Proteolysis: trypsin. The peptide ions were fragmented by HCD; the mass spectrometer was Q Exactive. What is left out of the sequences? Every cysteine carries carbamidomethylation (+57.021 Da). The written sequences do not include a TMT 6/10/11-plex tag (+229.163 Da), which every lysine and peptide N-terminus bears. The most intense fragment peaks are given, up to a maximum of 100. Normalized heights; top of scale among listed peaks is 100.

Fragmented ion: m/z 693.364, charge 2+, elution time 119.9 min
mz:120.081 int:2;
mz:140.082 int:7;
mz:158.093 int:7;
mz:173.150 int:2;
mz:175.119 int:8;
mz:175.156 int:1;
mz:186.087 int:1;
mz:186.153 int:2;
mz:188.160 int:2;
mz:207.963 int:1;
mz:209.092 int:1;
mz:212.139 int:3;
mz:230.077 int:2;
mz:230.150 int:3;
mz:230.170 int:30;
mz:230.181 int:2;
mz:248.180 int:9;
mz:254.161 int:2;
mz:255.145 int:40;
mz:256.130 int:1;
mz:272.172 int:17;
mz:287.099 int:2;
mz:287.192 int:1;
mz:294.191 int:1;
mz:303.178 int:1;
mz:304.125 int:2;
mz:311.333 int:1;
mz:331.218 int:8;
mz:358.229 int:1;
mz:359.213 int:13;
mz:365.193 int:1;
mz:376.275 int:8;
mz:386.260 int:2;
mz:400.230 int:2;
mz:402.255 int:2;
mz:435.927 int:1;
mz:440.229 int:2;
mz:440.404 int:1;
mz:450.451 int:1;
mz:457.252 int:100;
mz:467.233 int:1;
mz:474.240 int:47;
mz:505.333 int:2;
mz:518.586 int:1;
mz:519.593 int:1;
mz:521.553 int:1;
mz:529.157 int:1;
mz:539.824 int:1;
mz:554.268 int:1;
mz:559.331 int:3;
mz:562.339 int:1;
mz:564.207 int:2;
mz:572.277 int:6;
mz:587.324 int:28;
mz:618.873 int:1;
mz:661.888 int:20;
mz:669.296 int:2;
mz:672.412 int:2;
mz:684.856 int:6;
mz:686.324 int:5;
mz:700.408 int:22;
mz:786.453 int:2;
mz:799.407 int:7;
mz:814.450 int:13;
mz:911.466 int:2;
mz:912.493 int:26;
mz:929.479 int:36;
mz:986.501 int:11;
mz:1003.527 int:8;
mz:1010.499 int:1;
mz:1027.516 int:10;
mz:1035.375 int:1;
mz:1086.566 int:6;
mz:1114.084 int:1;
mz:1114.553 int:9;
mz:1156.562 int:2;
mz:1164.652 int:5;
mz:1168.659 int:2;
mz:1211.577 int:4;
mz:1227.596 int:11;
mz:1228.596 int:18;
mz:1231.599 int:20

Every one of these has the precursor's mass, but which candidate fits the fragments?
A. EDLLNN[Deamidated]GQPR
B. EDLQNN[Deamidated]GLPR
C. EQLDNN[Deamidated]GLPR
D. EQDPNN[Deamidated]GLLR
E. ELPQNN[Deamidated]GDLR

A
Count the b and y ions that match: 17 for A, 9 for B, 5 for C, 3 for D and 3 for E.

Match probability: 99%
Fragment matches: 158.093 y1-NH3+ | 175.119 y1+ | 186.087 internal-GQ | 230.077 internal-NN[Deamidated] | 230.170 intact tag | 254.161 y2-H2O+ | 255.145 y2-NH3+ | 272.172 y2+ | 287.099 internal-NN[Deamidated]G | 331.218 a1+ | 359.213 b1+ | 400.230 y3+ | 440.229 y4-NH3+ | 457.252 y4+ | 474.240 b2+ | 559.331 a3+ | 572.277 y5+ | 587.324 b3+ | 669.296 y6-NH3+ | 672.412 a4+ | 684.856 prec-NH3++ | 686.324 y6+ | 700.408 b4+ | 786.453 a5+ | 799.407 y7+ | 814.450 b5+ | 911.466 b6-H2O+ | 912.493 y8+ | 929.479 b6+ | 986.501 b7+ | 1010.499 y9-NH3+ | 1027.516 y9+ | 1086.566 a8+ | 1114.553 b8+